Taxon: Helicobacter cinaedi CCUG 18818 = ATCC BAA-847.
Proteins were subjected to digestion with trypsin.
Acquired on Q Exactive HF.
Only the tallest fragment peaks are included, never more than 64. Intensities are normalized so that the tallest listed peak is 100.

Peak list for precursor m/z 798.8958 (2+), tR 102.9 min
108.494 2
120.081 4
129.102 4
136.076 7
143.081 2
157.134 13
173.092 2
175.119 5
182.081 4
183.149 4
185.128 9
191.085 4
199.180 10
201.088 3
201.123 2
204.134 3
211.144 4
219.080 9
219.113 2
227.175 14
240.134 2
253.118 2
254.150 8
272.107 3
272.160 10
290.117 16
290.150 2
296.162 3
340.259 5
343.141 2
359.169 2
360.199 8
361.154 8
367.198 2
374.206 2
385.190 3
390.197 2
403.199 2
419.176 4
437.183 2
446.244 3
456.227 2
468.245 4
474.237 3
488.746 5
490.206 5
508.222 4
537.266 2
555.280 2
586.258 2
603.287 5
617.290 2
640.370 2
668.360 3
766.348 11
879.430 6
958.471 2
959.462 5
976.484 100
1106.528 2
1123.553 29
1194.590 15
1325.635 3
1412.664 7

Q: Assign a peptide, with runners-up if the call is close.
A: AISMAFPIYNEGQR (confidence 99%)

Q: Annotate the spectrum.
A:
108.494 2 ?
120.081 4 Imm-F
129.102 4 ?
136.076 7 Imm-Y
143.081 2 ?
157.134 13 a2
173.092 2 ?
175.119 5 y1
182.081 4 ?
183.149 4 internal PI-CO
185.128 9 b2
191.085 4 internal SM-CO
199.180 10 ?
201.088 3 ?
201.123 2 internal IS
204.134 3 ?
211.144 4 internal PI
219.080 9 internal SM
219.113 2 internal AF
227.175 14 ?
240.134 2 ?
253.118 2 ?
254.150 8 b3-H2O
272.107 3 internal SMA-H2O
272.160 10 b3
290.117 16 internal SMA
290.150 2 ?
296.162 3 ?
340.259 5 ?
343.141 2 ?
359.169 2 ?
360.199 8 y3
361.154 8 ?
367.198 2 ?
374.206 2 internal PIY
385.190 3 b4-H2O
390.197 2 ?
403.199 2 b4
419.176 4 ?
437.183 2 internal SMAF
446.244 3 a5
456.227 2 b5-H2O
468.245 4 ?
474.237 3 b5
488.746 5 y8²⁺
490.206 5 ?
508.222 4 ?
537.266 2 ?
555.280 2 ?
586.258 2 y5-NH3
603.287 5 y5
617.290 2 internal PIYNE
640.370 2 ?
668.360 3 ?
766.348 11 y6
879.430 6 y7
958.471 2 y8-H2O
959.462 5 y8-NH3
976.484 100 y8
1106.528 2 y9-NH3
1123.553 29 y9
1194.590 15 y10
1325.635 3 y11
1412.664 7 y12